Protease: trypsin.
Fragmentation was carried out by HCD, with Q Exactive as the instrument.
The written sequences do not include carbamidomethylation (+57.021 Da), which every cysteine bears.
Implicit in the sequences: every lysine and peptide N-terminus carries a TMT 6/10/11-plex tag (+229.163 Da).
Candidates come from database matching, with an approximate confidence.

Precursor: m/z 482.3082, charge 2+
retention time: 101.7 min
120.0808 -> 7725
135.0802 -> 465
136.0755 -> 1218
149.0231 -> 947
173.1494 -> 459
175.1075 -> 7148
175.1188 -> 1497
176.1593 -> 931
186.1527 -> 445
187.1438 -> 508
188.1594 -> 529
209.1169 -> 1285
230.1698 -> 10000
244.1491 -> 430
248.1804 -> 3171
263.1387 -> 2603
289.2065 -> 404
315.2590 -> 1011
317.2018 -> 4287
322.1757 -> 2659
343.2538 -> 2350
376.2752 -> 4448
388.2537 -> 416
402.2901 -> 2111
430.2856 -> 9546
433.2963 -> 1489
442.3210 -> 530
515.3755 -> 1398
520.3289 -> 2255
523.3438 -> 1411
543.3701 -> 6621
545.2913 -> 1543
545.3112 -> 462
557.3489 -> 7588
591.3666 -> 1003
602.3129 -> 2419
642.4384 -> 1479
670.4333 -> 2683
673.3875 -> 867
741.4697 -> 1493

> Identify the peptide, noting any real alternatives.
SLLVFVG (95%)

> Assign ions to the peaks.
120.0808,imm. F
175.1075,y2
230.1698,whole tag
289.2065,a1
317.2018,b1
322.1757,y3
402.2901,a2
430.2856,b2
515.3755,a3
543.3701,b3
642.4384,b4